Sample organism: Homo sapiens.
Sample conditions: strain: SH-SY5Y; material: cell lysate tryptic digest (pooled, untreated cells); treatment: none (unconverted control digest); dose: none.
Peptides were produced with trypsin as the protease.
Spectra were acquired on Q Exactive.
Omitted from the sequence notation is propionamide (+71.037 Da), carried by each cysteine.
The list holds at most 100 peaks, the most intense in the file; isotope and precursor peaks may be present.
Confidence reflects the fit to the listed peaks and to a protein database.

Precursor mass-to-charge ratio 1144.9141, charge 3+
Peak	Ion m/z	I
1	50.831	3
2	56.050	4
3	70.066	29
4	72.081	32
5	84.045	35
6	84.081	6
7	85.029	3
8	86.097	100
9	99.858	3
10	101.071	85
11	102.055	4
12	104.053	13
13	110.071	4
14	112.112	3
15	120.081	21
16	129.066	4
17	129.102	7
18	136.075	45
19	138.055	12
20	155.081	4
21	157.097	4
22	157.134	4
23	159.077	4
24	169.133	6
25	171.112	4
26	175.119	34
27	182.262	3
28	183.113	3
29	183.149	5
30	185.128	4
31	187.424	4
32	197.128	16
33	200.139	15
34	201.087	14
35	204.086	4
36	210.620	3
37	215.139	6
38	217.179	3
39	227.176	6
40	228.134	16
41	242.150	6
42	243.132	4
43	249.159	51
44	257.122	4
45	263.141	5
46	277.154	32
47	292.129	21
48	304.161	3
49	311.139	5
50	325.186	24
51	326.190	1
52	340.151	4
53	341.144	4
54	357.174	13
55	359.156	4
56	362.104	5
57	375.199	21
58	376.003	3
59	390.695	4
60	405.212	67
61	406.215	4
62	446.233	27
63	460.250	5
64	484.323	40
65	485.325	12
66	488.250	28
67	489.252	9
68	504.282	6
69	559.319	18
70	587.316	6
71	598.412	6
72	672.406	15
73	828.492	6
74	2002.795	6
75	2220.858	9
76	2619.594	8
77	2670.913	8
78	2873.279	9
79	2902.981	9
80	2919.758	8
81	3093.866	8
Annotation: Imm-V = 72.081, Imm-E-H2O = 84.045, Imm-L/I = 86.097, Imm-Q = 101.071, Imm-E = 102.055, Imm-M = 104.053, Imm-H = 110.071, int. AG = 129.066, int. GV-CO = 129.102, Imm-Y = 136.075, int. GV = 157.097, int. AI-CO = 157.134, int. GT = 159.077, int. IG = 171.112, y1 = 175.119, int. AI = 185.128, int. QV-CO = 200.139, int. EA = 201.087, int. IL = 227.176, int. QV = 228.134, int. AIG = 242.150, a2 = 249.159, b2 = 277.154, int. YQ = 292.129, y2 = 304.161, int. QVE = 357.174, y3 = 375.199, b3 = 405.212, b3 isotope = 406.215, y4 = 446.233, b4 = 504.282, y5 = 559.319, y6 = 672.406, y8 = 828.492
Proposed peptides:
* LYQVEYAMEAIGHAGTCLGILANDGVLLAAER [fairly confident, 90%]
Modifications: only the fixed ones
Calculated monoisotopic mass: 3431.7217 Da
Intensity explained: 66%
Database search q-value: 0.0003
Order not shown by the fragments: L1-Y2, E5-D24, G25-V26